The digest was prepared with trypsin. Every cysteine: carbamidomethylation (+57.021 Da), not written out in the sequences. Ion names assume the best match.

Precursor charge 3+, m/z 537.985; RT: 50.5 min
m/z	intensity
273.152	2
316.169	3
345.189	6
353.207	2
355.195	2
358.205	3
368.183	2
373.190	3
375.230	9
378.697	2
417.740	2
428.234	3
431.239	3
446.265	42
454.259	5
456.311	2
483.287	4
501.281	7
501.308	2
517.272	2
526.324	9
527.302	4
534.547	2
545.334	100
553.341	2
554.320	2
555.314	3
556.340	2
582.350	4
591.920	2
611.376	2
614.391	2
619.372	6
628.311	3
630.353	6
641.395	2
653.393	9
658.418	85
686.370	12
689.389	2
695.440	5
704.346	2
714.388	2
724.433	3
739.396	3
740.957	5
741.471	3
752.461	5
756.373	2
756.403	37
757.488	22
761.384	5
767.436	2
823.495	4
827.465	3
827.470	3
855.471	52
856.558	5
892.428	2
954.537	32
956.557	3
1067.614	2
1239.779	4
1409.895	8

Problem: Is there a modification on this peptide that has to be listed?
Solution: The answer is no.

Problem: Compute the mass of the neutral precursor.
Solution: Evaluating 3 × (m/z − 1.00728) gives 1610.933 Da.

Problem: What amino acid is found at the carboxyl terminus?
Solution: Arginine (R)

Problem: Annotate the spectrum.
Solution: y3 +TVR 375.230, y4 +A 446.265, y5 +V 545.334, y6 +I 658.418, y7 +V 757.488, y8 +V 856.558, y11++ +PSA 556.340, y12 +K 1239.779, y14 +GL 1409.895, y15++ +A 740.957, b4 373.190, b5 +K 501.281, b8 +PSA 756.403, b8++ 378.697, b9 +V 855.471, b9++ 428.234, b10 +V 954.537, b11 +I 1067.614, b13++ +VA 619.372, y3-NH3 358.205, y6-NH3 641.395, y12-H2O++ 611.376, a9 827.470, internal PSAV 355.195, internal PSAVV 454.259

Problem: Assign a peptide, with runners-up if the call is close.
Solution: MAGLKPSAVVIVATVR (0.99)

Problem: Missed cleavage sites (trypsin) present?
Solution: None.

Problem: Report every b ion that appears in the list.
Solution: b4, b5, b8, b9, b10, b11 and b13.

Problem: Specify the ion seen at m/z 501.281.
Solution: Peak at m/z 501.281, assigned b5: the first 5 residues (MAGLK), charge 1+.

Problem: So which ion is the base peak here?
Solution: m/z 545.334 is due to y5, that is, the last 5 residues (VATVR), charge 1+.